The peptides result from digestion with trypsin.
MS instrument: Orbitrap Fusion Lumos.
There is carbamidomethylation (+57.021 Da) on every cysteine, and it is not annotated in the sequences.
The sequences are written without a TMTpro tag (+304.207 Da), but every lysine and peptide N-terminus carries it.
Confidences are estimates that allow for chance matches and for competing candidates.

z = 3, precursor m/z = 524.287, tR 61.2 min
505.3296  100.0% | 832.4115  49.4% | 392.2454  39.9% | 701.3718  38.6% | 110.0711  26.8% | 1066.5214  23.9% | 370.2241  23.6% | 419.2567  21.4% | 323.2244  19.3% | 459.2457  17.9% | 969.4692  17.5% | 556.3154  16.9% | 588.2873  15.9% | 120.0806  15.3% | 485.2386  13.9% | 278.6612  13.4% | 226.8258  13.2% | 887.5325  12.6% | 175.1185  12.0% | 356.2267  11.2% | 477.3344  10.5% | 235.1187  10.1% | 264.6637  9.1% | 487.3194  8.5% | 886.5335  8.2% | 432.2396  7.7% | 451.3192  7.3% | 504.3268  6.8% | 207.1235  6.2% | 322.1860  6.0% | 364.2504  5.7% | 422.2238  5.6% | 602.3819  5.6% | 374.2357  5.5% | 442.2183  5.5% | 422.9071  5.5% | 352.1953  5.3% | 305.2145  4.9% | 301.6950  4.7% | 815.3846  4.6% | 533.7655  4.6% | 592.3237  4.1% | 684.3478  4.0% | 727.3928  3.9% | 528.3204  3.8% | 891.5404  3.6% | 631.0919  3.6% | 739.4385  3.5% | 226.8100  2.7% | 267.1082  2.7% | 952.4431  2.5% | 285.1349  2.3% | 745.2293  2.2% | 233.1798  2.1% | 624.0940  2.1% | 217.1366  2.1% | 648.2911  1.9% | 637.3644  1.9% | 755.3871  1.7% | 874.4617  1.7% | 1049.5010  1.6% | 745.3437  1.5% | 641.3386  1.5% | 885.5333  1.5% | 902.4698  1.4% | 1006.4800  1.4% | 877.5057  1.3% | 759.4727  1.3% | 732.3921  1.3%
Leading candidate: SIPHMLEHFR - very strong, 99%
Mods: only the fixed ones | Molecular formula: C65[13C]7H112N18[15N]2O17S | Intensity explained: 69% | Neutral mass: 1569.839 Da
Peak annotations: 110.0711: immonium H | 120.0806: immonium F | 175.1185: y(1) | 207.1235: int(PH-CO) | 235.1187: int(PH) | 267.1082: int(EH) | 285.1349: int(HF) | 305.2145: tag ion | 322.1860: y(2) | 364.2504: a(1) | 370.2241: b(4)++ | 392.2454: b(1) | 442.2183: y(3)-NH3 | 459.2457: y(3) | 477.3344: a(2) | 485.2386: y(7)++ | 487.3194: b(2)-H2O | 505.3296: b(2) | 533.7655: y(8)++ | 588.2873: y(4) | 602.3819: b(3) | 684.3478: y(5)-NH3 | 701.3718: y(5) | 739.4385: b(4) | 745.3437: int(PHMLEH) | 815.3846: y(6)-NH3 | 832.4115: y(6) | 952.4431: y(7)-NH3 | 969.4692: y(7) | 1049.5010: y(8)-NH3 | 1066.5214: y(8)